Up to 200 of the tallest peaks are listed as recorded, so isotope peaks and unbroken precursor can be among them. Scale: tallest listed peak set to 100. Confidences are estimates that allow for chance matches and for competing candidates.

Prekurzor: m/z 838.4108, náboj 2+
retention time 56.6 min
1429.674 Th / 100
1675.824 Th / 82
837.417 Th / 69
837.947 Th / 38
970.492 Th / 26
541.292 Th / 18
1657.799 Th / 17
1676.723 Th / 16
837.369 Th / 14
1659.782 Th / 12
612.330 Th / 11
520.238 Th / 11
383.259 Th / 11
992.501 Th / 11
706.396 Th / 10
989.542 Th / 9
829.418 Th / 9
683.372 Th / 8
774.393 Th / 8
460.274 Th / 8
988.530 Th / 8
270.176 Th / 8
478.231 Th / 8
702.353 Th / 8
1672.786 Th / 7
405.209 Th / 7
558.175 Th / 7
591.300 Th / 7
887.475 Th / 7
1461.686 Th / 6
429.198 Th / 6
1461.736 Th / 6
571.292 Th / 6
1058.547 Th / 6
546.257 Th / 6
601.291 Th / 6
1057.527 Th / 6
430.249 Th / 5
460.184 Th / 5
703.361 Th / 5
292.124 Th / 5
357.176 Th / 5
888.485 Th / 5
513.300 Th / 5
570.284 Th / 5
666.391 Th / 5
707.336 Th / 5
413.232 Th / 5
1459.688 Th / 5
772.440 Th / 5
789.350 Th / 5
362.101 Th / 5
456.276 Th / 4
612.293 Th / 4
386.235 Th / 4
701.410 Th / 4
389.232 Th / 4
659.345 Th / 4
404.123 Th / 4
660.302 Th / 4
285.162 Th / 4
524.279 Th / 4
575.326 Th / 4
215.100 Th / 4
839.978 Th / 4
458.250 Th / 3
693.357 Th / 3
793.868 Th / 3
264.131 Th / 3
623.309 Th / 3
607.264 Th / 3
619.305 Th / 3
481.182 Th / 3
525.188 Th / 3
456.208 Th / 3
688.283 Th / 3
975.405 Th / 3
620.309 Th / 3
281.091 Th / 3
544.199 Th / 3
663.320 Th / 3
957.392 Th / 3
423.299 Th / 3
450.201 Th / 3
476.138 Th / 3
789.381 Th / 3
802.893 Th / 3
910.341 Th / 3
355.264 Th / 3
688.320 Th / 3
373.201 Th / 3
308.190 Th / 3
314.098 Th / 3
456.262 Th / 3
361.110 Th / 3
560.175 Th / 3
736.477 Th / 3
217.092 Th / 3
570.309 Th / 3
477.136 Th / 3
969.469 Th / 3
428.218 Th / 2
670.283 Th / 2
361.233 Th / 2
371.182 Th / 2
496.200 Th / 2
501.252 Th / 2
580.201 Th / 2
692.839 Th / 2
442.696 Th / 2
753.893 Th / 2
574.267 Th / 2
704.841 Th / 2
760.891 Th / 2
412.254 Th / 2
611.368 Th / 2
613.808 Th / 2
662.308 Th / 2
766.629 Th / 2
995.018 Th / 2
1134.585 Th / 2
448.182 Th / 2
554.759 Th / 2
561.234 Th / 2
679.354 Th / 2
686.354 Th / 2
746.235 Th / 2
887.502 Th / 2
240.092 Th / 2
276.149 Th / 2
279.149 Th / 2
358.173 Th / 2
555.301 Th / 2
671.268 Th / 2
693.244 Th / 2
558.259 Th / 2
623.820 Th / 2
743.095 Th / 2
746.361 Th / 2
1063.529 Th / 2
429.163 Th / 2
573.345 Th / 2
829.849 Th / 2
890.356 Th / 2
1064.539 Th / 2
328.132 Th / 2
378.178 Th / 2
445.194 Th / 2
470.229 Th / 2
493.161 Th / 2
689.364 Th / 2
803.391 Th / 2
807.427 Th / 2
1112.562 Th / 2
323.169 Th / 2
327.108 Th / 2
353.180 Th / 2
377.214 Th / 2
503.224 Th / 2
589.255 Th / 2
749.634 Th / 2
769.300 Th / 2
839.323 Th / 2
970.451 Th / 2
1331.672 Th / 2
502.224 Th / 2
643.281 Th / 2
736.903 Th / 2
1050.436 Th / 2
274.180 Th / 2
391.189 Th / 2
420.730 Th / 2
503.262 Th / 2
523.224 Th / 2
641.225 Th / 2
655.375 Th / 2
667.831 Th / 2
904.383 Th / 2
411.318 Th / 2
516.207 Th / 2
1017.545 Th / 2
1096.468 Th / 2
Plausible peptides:
1) AGYLDVSPVDLGENAR: 99%
Bonds covered: 9 of 15 | Residues whose order the peaks leave open: P8-D10, G12-R16
Interpreted peaks: y5 at 546.257 | y6 at 659.345 | y9 at 970.492 | y10 at 1057.527 | y13^2 at 692.839 | y14^2 at 774.393 | y15^2 at 802.893 | b3 at 292.124 | b4 at 405.209 | b5 at 520.238 | b6 at 619.305 | y8-H2O^2 at 428.218 | y11-NH3^2 at 570.284 | b5-H2O at 502.224 | b6-H2O at 601.291 | b7-H2O at 688.320 | b11-H2O at 1112.562 | a3 at 264.131 | a4 at 377.214 | prec-H2O^2 at 829.418 | prec at 1675.824 | y15^2 M+1 at 803.391

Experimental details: Protease used: trypsin.